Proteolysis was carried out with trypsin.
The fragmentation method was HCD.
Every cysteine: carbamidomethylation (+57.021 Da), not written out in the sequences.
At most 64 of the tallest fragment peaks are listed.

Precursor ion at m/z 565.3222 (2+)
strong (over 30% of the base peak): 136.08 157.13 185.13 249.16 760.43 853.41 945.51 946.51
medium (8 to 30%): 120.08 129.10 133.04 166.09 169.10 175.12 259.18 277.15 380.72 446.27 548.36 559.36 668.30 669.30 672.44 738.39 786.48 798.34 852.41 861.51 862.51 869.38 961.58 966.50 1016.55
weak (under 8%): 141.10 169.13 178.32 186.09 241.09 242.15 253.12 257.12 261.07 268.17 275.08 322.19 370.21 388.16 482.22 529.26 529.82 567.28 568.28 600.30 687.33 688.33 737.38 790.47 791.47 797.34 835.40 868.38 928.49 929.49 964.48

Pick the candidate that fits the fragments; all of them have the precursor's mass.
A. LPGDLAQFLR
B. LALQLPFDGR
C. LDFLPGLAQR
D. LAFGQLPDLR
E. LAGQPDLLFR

Option E: LAGQPDLLFR. Tally of matched b and y ions: 3 for A, 4 for B, 2 for C, 4 for D and 10 for E.

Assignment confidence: very high
Peaks accounted for: 760.43 = y6; 157.13 = a2; 185.13 = b2; 945.51 = y8; 548.36 = y4; 120.08 = immonium F; 1016.55 = y9; 380.72 = y6++; 175.12 = y1; 322.19 = y2; 257.12 = int AGQ; 370.21 = b4; 929.49 = y8-NH3 isotope; 242.15 = b3; 928.49 = y8-NH3